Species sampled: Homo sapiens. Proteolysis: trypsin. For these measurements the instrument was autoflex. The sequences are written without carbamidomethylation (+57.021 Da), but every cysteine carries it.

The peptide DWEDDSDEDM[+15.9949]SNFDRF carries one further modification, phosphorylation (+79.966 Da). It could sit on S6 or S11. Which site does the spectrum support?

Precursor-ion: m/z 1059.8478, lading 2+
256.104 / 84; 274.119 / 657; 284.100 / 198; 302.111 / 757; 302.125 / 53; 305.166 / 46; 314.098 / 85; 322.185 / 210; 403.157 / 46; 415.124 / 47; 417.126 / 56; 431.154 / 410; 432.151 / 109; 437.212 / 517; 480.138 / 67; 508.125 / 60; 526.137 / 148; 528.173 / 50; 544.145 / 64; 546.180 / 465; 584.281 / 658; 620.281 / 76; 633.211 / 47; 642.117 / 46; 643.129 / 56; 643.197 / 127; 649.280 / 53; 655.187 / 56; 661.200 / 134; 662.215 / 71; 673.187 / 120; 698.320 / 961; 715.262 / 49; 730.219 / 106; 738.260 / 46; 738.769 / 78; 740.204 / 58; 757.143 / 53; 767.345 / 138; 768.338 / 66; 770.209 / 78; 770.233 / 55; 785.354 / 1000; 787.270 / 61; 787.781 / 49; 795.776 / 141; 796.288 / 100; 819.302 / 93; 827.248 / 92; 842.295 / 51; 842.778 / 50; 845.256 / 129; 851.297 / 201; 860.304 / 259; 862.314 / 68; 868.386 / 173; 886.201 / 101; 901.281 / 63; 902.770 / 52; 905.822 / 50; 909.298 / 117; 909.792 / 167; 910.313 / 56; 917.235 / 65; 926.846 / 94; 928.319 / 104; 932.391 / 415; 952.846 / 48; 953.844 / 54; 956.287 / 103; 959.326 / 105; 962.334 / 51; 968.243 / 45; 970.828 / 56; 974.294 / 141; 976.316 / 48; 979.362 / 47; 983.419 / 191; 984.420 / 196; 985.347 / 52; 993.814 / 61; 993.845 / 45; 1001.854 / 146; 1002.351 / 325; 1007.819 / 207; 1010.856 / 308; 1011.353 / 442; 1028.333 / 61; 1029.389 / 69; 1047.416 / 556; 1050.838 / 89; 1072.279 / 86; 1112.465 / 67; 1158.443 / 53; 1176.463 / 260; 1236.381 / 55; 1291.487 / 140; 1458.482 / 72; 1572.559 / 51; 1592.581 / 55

S6 accounts for y6 at 785.354, y7 at 932.391 and y8 at 1047.416, which S11 cannot do. The answer is S6, corresponding to DWEDDS[+79.9663]DEDM[+15.9949]SNFDRF.

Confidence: high
Identified fragments:
322.185 → y2 +RF
437.212 → y3 +D
584.281 → y4 +F
698.320 → y5 +N
785.354 → y6 +S
932.391 → y7 +M[+15.9949]
1047.416 → y8 +D
1176.463 → y9 +E
1291.487 → y10 +D
1458.482 → y11 +S[+79.9663]
787.270 → y12++ +D
909.298 → y14++ +ED
302.111 → b2 +DW
431.154 → b3 +E
546.180 → b4 +D
661.200 → b5 +D
1072.279 → b8 +S[+79.9663]DE
305.166 → y2-NH3
767.345 → y6-H2O
768.338 → y6-NH3
868.386 → y7-CH4SO
983.419 → y8-CH4SO
1029.389 → y8-H2O
1112.465 → y9-CH4SO
1158.443 → y9-H2O
738.260 → y12-H3PO4++
795.776 → y13-H3PO4++
860.304 → y14-H3PO4++
993.814 → y15-NH3++
284.100 → b2-H2O
528.173 → b4-H2O
643.197 → b5-H2O
730.219 → b6-H3PO4
845.256 → b7-H3PO4
974.294 → b8-H3PO4
928.319 → b15-H3PO4++
274.119 → a2
403.157 → a3
633.211 → a5
1010.856 → p-H3PO4++
1050.838 → p-H2O++
909.792 → y14++ isotope
984.420 → y8-CH4SO isotope
1011.353 → p-H3PO4++ isotope